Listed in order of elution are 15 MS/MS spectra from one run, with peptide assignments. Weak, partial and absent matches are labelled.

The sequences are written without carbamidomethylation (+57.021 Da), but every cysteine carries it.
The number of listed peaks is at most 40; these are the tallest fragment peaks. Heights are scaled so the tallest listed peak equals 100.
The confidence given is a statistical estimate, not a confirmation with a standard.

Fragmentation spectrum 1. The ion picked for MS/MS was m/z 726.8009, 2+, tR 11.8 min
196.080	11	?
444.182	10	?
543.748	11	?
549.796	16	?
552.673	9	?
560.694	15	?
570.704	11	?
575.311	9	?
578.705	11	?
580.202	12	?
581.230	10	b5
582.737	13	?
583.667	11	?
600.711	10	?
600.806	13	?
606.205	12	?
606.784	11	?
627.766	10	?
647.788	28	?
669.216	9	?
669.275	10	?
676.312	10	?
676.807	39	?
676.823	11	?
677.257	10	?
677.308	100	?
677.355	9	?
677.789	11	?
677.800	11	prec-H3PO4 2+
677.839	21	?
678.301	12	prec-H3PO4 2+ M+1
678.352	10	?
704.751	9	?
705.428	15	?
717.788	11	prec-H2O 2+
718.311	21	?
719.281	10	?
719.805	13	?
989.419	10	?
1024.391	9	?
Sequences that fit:
#1 HGQEEAAQSPY(+79.97)R | 0.45
#2 HGQEEAAQS(+79.97)PYR | 0.15
These differ only in where the modification sits.

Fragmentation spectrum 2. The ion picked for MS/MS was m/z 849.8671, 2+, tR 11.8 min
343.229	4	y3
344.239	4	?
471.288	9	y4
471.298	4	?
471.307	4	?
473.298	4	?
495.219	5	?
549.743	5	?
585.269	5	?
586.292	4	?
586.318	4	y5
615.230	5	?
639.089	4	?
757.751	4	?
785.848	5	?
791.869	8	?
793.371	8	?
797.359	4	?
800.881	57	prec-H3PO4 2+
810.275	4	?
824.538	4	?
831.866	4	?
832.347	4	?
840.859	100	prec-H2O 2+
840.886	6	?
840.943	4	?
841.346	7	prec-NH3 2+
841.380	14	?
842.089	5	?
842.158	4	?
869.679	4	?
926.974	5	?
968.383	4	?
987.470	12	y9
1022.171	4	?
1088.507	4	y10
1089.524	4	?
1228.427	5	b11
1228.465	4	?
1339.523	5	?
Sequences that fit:
#1 EKGS(+79.97)ETDSAQDQPVK | 0.85
Calculated monoisotopic mass: 1697.7145 Da
Explained intensity: 57%
Bond coverage: 5 of 14

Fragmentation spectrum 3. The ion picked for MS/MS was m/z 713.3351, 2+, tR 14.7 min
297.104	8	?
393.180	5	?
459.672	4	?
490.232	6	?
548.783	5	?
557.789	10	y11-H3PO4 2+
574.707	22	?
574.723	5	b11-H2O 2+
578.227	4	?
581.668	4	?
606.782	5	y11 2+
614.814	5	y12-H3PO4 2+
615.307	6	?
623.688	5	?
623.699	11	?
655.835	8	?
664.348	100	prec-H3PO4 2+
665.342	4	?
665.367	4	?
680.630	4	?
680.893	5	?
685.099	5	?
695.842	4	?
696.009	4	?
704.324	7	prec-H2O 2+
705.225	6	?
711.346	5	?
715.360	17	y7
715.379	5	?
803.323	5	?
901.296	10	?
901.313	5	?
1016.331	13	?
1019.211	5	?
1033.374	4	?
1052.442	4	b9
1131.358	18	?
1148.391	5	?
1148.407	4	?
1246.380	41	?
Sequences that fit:
#1 VNSTT(+79.97)KPEDGGLK | 0.40
#2 VNS(+79.97)TTKPEDGGLK | 0.30
#3 VNST(+79.97)TKPEDGGLK | 0.20
These differ only in where the modification sits.

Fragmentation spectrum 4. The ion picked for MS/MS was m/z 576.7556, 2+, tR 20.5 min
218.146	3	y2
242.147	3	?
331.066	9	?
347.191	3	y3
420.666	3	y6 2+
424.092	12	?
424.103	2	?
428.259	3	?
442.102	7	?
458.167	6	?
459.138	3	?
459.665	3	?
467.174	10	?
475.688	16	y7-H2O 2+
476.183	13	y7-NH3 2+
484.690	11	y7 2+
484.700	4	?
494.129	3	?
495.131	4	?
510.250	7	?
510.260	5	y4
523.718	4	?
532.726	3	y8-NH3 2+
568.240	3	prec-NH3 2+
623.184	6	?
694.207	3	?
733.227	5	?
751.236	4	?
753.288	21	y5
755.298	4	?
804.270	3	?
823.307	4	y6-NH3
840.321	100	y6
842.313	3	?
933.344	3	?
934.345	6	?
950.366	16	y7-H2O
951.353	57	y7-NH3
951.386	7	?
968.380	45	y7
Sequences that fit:
#1 ALQSY(+79.97)YEAK | 0.95
Calculated monoisotopic mass: 1151.4900 Da
Explained intensity: 71%
Bond coverage: 6 of 8

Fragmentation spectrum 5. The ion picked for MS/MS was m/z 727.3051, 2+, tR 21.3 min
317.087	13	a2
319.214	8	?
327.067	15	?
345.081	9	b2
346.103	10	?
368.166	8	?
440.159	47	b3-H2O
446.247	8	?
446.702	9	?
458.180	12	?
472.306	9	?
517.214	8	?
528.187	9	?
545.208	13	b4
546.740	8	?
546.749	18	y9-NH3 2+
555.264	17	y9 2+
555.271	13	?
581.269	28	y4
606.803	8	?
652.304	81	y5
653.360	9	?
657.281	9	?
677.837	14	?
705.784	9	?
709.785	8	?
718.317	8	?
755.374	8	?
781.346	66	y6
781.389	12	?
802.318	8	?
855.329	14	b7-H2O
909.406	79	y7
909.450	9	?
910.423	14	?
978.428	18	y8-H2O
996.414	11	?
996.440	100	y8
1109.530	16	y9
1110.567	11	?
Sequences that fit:
#1 Y(+79.97)TISQEAYDQR | 0.99
Calculated monoisotopic mass: 1452.5922 Da
Explained intensity: 67%
Bond coverage: 6 of 10

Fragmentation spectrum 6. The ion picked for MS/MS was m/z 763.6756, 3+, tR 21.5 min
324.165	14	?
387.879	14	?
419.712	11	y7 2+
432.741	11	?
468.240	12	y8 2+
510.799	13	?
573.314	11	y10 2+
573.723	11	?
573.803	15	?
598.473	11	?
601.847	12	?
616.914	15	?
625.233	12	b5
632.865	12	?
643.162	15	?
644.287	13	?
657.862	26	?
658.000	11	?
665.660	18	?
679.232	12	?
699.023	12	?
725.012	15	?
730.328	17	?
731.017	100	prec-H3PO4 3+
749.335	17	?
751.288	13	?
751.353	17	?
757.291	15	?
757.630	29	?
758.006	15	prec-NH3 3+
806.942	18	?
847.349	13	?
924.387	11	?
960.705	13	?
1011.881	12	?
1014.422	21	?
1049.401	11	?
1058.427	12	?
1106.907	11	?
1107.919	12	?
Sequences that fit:
#1 AERTS(+79.97)PSS(+79.97)PAPLPHQEATPR | 0.40
#2 AERTS(+79.97)PS(+79.97)SPAPLPHQEATPR | 0.10
These differ only in where the modification sits.

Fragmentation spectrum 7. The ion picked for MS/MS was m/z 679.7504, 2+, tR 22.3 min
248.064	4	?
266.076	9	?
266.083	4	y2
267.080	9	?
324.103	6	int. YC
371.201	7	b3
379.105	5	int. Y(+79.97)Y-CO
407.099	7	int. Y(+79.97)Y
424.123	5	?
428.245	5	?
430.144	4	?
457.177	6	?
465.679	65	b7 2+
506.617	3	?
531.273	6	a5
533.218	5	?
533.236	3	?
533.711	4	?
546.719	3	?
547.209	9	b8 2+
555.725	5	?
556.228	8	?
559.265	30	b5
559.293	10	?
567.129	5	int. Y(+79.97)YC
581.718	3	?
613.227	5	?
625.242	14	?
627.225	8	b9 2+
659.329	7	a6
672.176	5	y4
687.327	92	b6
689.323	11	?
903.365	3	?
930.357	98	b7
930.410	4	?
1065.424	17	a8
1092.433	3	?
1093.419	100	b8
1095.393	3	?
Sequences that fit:
#1 RVDGMQY(+79.97)YCS | 0.99
Calculated monoisotopic mass: 1357.4832 Da
Explained intensity: 78%
Bond coverage: 6 of 9

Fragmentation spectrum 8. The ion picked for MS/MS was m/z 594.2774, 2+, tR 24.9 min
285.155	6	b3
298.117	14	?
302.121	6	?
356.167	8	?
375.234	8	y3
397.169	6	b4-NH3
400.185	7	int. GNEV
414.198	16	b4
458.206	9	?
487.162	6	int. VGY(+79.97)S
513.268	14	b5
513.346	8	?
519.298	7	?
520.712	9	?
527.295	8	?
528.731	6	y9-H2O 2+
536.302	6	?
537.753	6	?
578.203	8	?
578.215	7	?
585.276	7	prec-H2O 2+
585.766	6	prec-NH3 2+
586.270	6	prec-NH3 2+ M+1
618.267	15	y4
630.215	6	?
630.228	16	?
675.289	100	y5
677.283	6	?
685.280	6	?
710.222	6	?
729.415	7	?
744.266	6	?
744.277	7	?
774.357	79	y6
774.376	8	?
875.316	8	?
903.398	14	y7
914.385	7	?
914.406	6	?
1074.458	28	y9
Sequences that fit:
#1 LGNEVGY(+79.97)SIR | 0.99
Calculated monoisotopic mass: 1186.5384 Da
Explained intensity: 64%
Bond coverage: 6 of 9

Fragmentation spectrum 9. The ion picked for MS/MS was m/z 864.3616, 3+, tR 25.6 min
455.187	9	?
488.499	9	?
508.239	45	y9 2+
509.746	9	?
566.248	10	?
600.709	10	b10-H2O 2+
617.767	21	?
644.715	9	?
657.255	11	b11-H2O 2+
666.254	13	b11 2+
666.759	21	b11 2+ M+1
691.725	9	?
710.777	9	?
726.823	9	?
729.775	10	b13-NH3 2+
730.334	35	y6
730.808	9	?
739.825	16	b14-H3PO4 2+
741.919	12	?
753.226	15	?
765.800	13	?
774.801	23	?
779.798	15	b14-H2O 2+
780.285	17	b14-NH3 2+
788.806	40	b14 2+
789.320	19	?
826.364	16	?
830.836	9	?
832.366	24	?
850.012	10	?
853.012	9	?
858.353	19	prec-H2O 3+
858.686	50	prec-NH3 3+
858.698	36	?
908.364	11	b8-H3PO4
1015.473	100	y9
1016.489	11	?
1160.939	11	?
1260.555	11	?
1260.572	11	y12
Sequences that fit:
#1 S(+79.97)RSLSNS(+79.97)NPDISGTPTSPDDEVR | 0.15
#2 SRSLS(+79.97)NS(+79.97)NPDISGTPTSPDDEVR | 0.10
#3 S(+79.97)RSLS(+79.97)NSNPDISGTPTSPDDEVR | 0.10
#4 SRS(+79.97)LSNS(+79.97)NPDISGTPTSPDDEVR | 0.10
These differ only in where the modification sits.

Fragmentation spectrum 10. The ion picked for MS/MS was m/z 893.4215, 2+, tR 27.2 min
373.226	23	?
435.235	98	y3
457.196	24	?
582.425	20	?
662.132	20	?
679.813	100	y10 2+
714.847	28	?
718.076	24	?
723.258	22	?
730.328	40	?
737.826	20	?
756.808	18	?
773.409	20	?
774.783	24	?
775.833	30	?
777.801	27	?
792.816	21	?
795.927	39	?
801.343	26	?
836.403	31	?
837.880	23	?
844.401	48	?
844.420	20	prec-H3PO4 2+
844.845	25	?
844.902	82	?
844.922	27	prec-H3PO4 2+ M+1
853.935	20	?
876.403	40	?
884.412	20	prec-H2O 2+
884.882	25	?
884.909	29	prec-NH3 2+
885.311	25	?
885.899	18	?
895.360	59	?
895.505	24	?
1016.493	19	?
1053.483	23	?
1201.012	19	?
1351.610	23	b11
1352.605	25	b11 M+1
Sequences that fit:
#1 LAQDPY(+79.97)RLAQDPYR | 0.60

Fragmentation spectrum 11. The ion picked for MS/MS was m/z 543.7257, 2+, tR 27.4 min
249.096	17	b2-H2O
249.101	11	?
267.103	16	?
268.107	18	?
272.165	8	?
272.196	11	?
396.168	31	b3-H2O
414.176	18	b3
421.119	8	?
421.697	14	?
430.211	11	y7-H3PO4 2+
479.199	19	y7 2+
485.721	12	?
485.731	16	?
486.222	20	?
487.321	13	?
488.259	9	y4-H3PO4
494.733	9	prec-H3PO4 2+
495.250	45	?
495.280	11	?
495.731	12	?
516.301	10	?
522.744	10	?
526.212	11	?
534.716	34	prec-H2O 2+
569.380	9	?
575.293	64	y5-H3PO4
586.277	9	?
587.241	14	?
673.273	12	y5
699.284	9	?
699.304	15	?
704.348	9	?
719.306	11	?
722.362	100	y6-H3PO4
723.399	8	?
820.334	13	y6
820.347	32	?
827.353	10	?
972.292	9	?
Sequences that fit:
#1 EHFSFS(+79.97)PR | 0.95
Calculated monoisotopic mass: 1085.4332 Da
Explained intensity: 47%
Bond coverage: 3 of 7

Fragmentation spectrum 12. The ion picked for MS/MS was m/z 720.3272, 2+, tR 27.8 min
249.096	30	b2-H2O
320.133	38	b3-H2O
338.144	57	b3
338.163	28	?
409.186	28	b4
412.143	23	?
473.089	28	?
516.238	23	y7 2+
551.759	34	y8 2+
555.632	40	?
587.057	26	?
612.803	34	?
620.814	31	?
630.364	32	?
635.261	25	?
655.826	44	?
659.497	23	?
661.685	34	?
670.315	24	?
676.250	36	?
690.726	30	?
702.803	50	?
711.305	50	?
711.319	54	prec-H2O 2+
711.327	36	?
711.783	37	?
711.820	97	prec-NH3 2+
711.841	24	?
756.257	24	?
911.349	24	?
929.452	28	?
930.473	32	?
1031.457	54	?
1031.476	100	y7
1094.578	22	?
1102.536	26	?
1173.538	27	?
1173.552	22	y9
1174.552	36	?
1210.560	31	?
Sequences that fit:
#1 EHAAPY(+79.97)FQQLR | 0.90
Calculated monoisotopic mass: 1438.6395 Da
Explained intensity: 33%
Bond coverage: 3 of 10

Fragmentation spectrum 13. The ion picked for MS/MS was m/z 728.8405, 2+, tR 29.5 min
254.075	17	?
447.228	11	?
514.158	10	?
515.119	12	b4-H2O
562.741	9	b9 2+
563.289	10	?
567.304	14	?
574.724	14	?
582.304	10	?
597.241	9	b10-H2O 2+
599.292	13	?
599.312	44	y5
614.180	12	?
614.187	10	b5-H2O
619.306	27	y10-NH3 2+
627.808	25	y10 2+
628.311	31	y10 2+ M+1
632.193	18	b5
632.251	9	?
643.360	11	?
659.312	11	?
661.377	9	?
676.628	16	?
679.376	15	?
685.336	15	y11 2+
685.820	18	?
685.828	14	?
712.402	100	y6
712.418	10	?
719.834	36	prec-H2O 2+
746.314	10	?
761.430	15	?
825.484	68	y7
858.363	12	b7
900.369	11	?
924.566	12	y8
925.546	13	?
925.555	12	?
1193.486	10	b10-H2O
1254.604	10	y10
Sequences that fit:
#1 SDSY(+79.97)VLLEHSVK | 0.98
Calculated monoisotopic mass: 1455.6647 Da
Explained intensity: 61%
Bond coverage: 7 of 11

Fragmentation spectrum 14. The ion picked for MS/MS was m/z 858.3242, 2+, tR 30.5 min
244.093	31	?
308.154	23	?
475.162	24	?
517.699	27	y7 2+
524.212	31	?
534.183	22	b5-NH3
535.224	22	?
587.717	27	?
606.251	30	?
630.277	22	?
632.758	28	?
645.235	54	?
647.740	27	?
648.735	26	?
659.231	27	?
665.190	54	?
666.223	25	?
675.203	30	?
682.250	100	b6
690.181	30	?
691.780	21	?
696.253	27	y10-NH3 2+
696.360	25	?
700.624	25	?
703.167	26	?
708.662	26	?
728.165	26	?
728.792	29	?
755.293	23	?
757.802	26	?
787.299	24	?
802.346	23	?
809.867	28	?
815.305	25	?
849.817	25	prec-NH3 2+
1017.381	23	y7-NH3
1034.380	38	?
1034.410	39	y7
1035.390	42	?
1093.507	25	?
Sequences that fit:
#1 SGYQDMPEY(+79.97)ENFR | 0.60

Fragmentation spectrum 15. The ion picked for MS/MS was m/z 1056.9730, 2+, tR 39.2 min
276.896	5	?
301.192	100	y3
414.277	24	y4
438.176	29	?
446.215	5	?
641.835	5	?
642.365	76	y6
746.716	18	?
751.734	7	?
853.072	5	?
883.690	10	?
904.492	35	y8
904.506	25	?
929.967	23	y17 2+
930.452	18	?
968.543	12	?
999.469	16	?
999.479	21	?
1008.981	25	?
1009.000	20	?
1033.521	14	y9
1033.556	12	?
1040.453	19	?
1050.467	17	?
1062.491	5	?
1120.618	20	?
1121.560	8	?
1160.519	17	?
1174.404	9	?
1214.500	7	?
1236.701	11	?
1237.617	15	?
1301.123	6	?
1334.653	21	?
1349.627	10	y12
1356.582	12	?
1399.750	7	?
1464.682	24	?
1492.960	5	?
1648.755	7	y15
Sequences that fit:
#1 SS(+79.97)PLGQNDNSEYVPMLPGK | 0.60
#2 S(+79.97)SPLGQNDNSEYVPMLPGK | 0.30
These differ only in where the modification sits.

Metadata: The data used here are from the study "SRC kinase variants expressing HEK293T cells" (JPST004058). Source organism: Homo sapiens. HEK293T cells expressing GFP-fused SRC kinase domain variants were compared with GFP-only control cells. Phosphopeptides were enriched and analysed by phosphoproteomics to study the effects of the variants. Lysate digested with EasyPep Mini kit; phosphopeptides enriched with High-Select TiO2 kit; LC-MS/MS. Sample conditions: strain: HEK293T; material: cell lysate; extract: TiO2 phosphopeptide enrichment. Protein digestion was performed with trypsin.